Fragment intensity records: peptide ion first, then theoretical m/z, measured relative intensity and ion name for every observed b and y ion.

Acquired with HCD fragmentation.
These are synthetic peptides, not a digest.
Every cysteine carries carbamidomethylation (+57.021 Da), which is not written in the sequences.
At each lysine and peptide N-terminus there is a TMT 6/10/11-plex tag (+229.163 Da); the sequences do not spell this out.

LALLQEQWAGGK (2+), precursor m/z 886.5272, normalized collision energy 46
343.254=679 = b1
376.276=100 = y1
414.291=999 = b2
433.297=100 = y2
490.319=230 = y3
527.375=559 = b3
561.356=180 = y4
640.460=200 = b4
747.435=80 = y5
768.518=110 = b5
875.494=20 = y6
897.561=70 = b6
1004.536=10 = y7
1025.619=30 = b7

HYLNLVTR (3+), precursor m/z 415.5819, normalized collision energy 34
175.119=150 = y1
184.118=70 = b1(2+)
265.650=100 = b2(2+)
276.167=170 = y2
322.192=40 = b3(2+)
367.229=999 = b1
375.235=270 = y3
379.213=100 = b4(2+)
435.755=10 = b5(2+)
488.319=210 = y4
530.292=480 = b2
602.362=410 = y5
643.377=70 = b3
715.446=60 = y6
757.419=80 = b4

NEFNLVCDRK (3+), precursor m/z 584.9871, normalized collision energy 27
266.692=999 = y2(2+)
324.206=80 = y3(2+)
344.213=50 = b1
376.276=110 = y1
404.221=40 = y4(2+)
453.755=20 = y5(2+)
473.256=180 = b2
510.297=60 = y6(2+)
532.377=30 = y2
567.319=30 = y7(2+)
620.324=80 = b3
640.853=320 = y8(2+)
689.343=70 = b9(2+)
705.374=140 = y9(2+)
734.367=300 = b4
807.434=30 = y4
847.451=250 = b5
906.503=20 = y5
946.520=110 = b6
1221.577=300 = b8

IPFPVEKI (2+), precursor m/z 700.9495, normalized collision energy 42
343.254=999 = b1
407.765=90 = y5(2+)
440.307=90 = b2
481.300=20 = y6(2+)
489.360=350 = y2
587.375=100 = b3
618.402=360 = y3
684.428=30 = b4
717.471=100 = y4
783.497=20 = b5
814.524=699 = y5
912.539=20 = b6
961.592=100 = y6
1058.645=380 = y7

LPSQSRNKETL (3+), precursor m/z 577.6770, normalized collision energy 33
132.102=20 = y1
233.150=60 = y2
343.254=619 = b1
449.769=100 = b6(2+)
495.301=20 = y6(2+)
506.790=40 = b7(2+)
527.339=80 = b3
538.817=40 = y7(2+)
655.398=80 = b4
694.888=999 = y10(2+)
719.450=40 = y4
742.430=40 = b5
833.493=60 = y5

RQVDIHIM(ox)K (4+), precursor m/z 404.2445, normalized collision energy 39
193.639=20 = b1(2+)
257.669=20 = b2(2+)
307.203=10 = b3(2+)
326.861=30 = b6(3+)
364.716=999 = b4(2+)
376.276=160 = y1
386.271=30 = b1
387.231=20 = y4(2+)
421.258=160 = b5(2+)
489.788=200 = b6(2+)
523.311=70 = y2
636.395=20 = y3
728.425=130 = b4
841.509=50 = b5

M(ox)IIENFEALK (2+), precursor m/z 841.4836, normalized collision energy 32
376.276=999 = y1
377.206=440 = b1
489.360=360 = y2
490.290=250 = b2
560.397=579 = y3
603.374=200 = b3
689.440=330 = y4
732.416=150 = b4
836.508=350 = y5
846.459=90 = b5
950.551=390 = y6
993.528=60 = b6
1079.593=509 = y7
1122.570=110 = b7
1192.677=480 = y8
1305.762=260 = y9

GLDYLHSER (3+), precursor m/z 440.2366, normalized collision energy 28
175.119=140 = y1
264.630=679 = y4(2+)
287.192=20 = b1
304.162=50 = y2
321.172=120 = y5(2+)
391.194=659 = y3
400.276=70 = b2
402.704=170 = y6(2+)
464.758=70 = b6(2+)
508.274=20 = b7(2+)
515.303=999 = b3
528.253=919 = y4
572.795=20 = b8(2+)
641.337=100 = y5
678.366=689 = b4
791.450=280 = b5
804.400=20 = y6
919.427=10 = y7